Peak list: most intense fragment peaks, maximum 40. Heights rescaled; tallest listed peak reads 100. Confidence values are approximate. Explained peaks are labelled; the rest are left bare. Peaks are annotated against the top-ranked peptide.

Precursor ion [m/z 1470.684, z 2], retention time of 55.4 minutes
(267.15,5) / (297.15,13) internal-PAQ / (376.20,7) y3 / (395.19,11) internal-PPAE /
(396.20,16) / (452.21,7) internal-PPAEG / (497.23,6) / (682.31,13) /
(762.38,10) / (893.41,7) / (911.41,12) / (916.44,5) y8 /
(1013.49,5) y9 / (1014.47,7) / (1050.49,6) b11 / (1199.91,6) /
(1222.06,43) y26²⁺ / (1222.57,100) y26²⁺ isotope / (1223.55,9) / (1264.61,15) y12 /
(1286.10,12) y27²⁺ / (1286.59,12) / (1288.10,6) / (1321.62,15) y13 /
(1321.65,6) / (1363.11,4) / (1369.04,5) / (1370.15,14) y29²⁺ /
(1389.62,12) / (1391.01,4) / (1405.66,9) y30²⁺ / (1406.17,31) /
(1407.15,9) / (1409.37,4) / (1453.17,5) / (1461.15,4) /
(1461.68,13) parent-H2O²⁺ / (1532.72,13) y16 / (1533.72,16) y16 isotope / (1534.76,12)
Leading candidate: (+43.01)-SAPAQPPAEGTEGTAPGGGPPGPPPNMTSNR [35%]

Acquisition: In terms of species, the sample is from Homo sapiens. Sample conditions: material: cerebral cortex; clinical group: Alzheimer disease; extract: sarkosyl-insoluble fraction. The digestion used trypsin. Mass spectrometer used: timsTOF Pro.